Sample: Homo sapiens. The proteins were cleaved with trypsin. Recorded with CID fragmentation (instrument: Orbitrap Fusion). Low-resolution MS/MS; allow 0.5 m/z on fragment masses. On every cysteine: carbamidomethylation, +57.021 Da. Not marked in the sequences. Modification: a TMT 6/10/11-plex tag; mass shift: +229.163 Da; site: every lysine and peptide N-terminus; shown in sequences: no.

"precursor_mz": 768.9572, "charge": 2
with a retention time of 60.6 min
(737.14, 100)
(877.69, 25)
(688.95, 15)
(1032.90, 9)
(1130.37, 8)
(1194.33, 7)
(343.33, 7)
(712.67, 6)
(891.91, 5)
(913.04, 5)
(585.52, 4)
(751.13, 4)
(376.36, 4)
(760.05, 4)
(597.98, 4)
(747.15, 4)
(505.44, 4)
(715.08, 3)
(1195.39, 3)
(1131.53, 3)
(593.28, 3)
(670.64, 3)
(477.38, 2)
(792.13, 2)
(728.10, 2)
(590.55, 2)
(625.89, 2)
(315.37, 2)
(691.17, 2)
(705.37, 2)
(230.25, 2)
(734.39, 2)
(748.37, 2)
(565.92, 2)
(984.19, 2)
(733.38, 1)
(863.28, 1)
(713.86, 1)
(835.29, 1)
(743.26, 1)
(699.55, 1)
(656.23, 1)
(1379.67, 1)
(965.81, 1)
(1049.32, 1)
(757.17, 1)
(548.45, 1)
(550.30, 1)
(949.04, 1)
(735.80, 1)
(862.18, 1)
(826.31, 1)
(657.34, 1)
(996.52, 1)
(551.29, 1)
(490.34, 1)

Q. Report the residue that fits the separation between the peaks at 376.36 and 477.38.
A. The residue matching the gap of 101.02 is threonine (T), residue mass 101.05.

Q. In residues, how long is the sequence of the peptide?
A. Length: 10 residues.

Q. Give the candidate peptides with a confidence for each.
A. LPTTGM(+15.99)TITK
Chance of being right: 99%

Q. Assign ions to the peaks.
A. 315.37 (a1); 343.33 (b1); 376.36 (y1); 477.38 (y2); 590.55 (y3); 597.98 (y9^2); 760.05 (precursor-18^2); 877.69 (y6-18)

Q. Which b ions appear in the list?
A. b1.

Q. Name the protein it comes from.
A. Rho guanine nucleotide exchange factor 7 (ARHGEF7, Q14155), residues 526 to 535.